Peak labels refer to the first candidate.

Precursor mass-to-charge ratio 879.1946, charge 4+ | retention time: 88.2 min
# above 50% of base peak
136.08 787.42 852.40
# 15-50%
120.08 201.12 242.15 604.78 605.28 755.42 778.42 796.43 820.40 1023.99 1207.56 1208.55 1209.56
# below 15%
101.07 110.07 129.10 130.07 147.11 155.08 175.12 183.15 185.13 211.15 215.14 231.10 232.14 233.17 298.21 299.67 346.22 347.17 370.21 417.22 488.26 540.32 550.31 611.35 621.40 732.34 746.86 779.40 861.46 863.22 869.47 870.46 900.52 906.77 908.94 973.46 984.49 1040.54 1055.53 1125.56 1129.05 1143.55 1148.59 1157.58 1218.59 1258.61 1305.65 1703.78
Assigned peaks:
147.11 y1
488.26 y4
869.47 y8
984.49 y9
1055.53 y10
1218.59 y11
1305.65 y12
1703.78 y15
852.40 y15++
908.94 y16++
973.46 y17++
1023.99 y18++
1129.05 y20++
1157.58 y21++
906.77 y25+++
242.15 b2
370.21 b3
540.32 b5
611.35 b6
796.43 b8
129.10 y1-H2O
820.40 y15-CH4SO++
1258.61 y23-H2O++
778.42 b8-H2O
779.40 b8-NH3
101.07 immonium Q
136.08 immonium Y
Potential peptides:
* LQQGLAANPSGYGPLTELPDWSYADGRPAPPM[Oxidation]K, 90%
PTMs: oxidation on M32
Calculated monoisotopic mass: 3512.7035 Da
Bond coverage: 18 of 32
Precursor neutral mass: 3512.749 Da

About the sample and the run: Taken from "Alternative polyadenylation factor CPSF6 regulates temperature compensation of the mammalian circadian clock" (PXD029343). The sample was taken from Homo sapiens. The peptides come from proteins digested with trypsin. MS instrument: Q Exactive HF | fragmentation: HCD.